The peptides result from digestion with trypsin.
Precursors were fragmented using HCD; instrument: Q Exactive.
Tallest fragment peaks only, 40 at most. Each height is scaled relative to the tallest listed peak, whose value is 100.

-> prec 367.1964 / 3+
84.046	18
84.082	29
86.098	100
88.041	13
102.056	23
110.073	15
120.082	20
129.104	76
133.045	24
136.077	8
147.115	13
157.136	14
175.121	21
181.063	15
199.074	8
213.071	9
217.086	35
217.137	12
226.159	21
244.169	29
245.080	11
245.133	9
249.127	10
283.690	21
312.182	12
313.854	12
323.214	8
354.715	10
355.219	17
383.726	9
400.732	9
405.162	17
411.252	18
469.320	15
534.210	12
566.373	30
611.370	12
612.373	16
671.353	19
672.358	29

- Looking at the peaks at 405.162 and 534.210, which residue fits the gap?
  The gap comes to 129.048. The residue that fits is glutamate (E), residue mass 129.043.

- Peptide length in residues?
  It contains 9 residues.

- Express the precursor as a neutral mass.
  Take the m/z, subtract 1.00728, multiply what remains by 3, and you get 1098.567 Da.

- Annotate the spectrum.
  129.104 -> y1-H2O; 566.373 -> y5; 244.169 -> y2; 84.082 -> immonium K-NH3; 133.045 -> a1; 102.056 -> immonium E; 226.159 -> y2-H2O; 283.690 -> y5++; 120.082 -> immonium F; 84.046 -> immonium E-H2O; 405.162 -> b3; 469.320 -> y4; 147.115 -> y1; 534.210 -> b4; 313.854 -> y8+++; 323.214 -> internal PPK

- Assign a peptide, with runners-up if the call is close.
  - C(+57.02)PFEPPKPK (firm, 98%)